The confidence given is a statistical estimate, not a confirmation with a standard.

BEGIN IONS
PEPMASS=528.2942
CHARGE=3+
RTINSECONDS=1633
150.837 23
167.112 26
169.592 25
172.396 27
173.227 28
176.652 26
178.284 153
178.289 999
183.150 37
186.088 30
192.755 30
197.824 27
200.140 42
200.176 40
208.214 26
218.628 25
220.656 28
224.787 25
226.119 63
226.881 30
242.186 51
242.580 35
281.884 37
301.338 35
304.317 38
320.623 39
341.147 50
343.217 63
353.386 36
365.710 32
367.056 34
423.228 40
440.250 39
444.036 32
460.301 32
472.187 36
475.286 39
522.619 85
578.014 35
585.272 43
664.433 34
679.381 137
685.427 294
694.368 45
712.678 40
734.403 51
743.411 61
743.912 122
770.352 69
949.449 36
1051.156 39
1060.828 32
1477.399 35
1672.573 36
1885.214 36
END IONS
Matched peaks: y5 475.286, y7 685.427, y7++ 343.217, y13++ 679.381, y14++ 743.411, b2 226.119, b3 341.147, b4 472.187, b5 585.272, b7 770.352, y14-H2O++ 734.403, precursor-NH3+++ 522.619, internal PISAA 440.250
Candidates, best first:
* PQDMINAKPISAAVK	firm
Modifications: none
Molecular formula: C69H119N19O21S
Error: +3.7 ppm
Explained intensity: 29%
From protein: DNA-directed RNA polymerase subunit beta (rpoB, P0A8V4)
Taxon: Escherichia coli
Cleavage: one end was not made by the enzyme

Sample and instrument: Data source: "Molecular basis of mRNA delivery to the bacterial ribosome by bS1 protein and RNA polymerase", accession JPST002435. Biological source: Escherichia coli. Sample conditions: fraction: peptide SEC fraction 7. For digestion, trypsin was used. Instrument = Orbitrap Fusion Lumos; fragmentation = HCD.